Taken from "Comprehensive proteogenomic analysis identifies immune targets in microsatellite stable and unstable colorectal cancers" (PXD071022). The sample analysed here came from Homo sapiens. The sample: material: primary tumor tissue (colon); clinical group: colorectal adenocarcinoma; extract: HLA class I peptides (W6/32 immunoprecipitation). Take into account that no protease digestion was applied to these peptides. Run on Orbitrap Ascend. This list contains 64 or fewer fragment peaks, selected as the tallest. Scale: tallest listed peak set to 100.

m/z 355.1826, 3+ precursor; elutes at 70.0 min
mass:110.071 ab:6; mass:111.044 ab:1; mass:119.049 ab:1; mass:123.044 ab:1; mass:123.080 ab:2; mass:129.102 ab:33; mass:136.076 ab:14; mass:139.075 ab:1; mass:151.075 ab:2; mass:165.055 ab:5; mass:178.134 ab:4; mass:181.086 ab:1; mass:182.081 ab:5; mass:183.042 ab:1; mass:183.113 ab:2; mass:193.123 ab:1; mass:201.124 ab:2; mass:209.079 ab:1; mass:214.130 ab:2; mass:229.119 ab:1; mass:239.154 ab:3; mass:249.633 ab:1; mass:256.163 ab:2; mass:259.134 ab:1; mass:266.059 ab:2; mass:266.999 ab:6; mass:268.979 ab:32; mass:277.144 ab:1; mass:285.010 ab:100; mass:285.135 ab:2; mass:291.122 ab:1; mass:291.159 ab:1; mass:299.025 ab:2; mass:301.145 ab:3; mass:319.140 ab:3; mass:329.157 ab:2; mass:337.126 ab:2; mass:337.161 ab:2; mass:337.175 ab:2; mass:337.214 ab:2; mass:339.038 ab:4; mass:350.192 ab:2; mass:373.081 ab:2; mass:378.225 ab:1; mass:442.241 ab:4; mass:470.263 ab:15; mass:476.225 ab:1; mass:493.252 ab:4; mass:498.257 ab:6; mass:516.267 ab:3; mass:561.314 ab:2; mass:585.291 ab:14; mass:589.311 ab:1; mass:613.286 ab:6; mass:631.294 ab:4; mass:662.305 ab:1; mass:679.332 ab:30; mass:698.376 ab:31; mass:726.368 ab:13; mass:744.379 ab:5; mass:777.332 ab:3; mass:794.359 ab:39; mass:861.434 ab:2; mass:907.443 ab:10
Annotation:
mz,ion
110.071,immonium H
129.102,a2
136.076,immonium Y
182.081,y1
291.159,b6-NH3(2+)
319.140,y2
329.157,internal DGR
442.241,internal LDGR
476.225,internal DGRF
498.257,internal GRFH
662.305,y5-NH3
679.332,y5
777.332,y6-NH3
794.359,y6
907.443,y7
Matches:
#1 GVLDGRFHY (very strong, 99%)
PTMs: none | Chemical formula: C49H70N14O13 | Calculated mass: 1062.5247 Da | Mass error: +1.2 ppm | Explained intensity: 35% | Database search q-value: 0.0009 | Species: Homo sapiens | Neutral mass: 1062.526 Da | Stretches of unproven order: G1-V2, G5-F7